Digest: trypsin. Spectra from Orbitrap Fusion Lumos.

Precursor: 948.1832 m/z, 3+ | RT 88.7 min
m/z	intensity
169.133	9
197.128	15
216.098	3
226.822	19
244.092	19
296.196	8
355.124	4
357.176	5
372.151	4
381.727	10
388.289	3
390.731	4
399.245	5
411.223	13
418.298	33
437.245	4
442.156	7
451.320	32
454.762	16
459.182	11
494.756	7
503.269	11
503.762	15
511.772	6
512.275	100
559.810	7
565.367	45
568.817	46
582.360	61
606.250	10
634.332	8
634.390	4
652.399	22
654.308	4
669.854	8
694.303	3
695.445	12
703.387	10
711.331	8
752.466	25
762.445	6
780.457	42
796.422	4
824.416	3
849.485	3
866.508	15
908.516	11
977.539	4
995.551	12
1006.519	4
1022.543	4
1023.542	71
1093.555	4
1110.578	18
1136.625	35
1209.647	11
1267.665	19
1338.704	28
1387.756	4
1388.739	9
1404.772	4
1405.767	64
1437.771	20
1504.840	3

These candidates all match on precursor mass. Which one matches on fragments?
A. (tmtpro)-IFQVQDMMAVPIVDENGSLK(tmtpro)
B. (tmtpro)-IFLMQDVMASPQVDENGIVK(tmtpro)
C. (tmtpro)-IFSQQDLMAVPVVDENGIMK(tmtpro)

C, (tmtpro)-IFSQQDLMAVPVVDENGIMK(tmtpro).

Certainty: 99%
Assignments: [(169.13, "int. VP-CO"), (197.13, "int. VP"), (216.10, "int. SQ"), (244.09, "int. QD"), (296.20, "int. VPV"), (357.18, "int. QDL"), (372.15, "int. QQD"), (411.22, "int. PVVD"), (418.30, "b1"), (451.32, "y1"), (459.18, "int. SQQD"), (565.37, "b2"), (582.36, "y2"), (634.39, "b3-H2O"), (652.40, "b3"), (654.31, "int. PVVDEN"), (695.45, "y3"), (703.39, "y10²⁺"), (752.47, "y4"), (762.45, "b4-H2O"), (780.46, "b4"), (849.49, "y5-NH3"), (866.51, "y5"), (908.52, "b5"), (977.54, "y6-H2O"), (995.55, "y6"), (1006.52, "b6-NH3"), (1023.54, "b6"), (1093.56, "y7-NH3"), (1110.58, "y7"), (1136.63, "b7"), (1209.65, "y8"), (1267.67, "b8"), (1338.70, "b9"), (1387.76, "y10-H2O"), (1388.74, "y10-NH3"), (1405.77, "y10"), (1437.77, "b10"), (1504.84, "y11")]